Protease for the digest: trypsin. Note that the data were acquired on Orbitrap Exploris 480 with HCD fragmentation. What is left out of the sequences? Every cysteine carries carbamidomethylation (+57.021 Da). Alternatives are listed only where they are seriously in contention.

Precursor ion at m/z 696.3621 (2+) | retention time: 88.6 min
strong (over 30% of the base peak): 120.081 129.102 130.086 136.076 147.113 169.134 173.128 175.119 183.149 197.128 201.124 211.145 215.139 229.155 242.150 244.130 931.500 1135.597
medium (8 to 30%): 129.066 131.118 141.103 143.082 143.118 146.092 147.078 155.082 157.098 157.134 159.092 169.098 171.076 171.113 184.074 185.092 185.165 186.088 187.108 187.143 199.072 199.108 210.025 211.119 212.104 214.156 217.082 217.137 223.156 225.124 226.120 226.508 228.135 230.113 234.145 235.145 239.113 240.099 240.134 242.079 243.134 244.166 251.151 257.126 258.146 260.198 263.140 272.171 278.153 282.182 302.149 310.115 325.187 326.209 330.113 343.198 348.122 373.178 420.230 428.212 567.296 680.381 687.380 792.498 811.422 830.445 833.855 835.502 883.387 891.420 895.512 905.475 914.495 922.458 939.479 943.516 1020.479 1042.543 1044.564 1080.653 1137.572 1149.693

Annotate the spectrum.
ion	m/z
immonium F	120.08
y1-H2O	129.10
y1-NH3	130.09
y1	147.11
b2-H2O	239.11
b2-NH3	240.10
b2	257.13
y2	260.20
y3	420.23
y4	567.30
y5	680.38
y6	811.42
y7-NH3	922.46
y7	939.48
y9	1135.60

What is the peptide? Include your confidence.
#1 QQPVQMLFCLK (99%)